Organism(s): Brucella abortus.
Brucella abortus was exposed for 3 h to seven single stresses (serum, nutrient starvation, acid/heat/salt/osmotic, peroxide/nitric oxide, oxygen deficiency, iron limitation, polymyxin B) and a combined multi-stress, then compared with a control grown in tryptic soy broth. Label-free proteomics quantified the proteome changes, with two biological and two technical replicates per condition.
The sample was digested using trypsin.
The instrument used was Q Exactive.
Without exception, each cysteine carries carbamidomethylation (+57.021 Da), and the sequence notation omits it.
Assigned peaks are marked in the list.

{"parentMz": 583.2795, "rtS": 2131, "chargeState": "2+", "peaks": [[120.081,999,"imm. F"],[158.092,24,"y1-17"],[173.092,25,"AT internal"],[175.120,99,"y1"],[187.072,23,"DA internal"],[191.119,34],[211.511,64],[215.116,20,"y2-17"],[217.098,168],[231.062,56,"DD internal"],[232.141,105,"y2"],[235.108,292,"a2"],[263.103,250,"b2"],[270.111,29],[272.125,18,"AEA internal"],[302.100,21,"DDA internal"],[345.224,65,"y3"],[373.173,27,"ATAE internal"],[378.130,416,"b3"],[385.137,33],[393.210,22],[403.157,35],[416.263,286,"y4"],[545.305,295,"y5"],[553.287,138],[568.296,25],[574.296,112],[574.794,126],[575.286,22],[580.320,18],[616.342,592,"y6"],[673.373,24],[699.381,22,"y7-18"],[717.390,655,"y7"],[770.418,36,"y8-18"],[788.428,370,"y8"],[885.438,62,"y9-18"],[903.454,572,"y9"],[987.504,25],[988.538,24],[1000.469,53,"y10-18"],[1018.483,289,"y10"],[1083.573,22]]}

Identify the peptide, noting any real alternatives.
FDDATAEAIGR (confidence 99%)

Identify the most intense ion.
Assignment for m/z 120.081: imm. F, i.e. the immonium ion of phenylalanine.

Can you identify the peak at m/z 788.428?
The peak at m/z 788.428 is assigned to y8, which represents the last 8 residues (ATAEAIGR), charge 1+.

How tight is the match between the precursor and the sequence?
We calculate m/z 583.2778, so the error is +2.9 ppm.

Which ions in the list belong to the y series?
y1, y2, y3, y4, y5, y6, y7, y8, y9 and y10.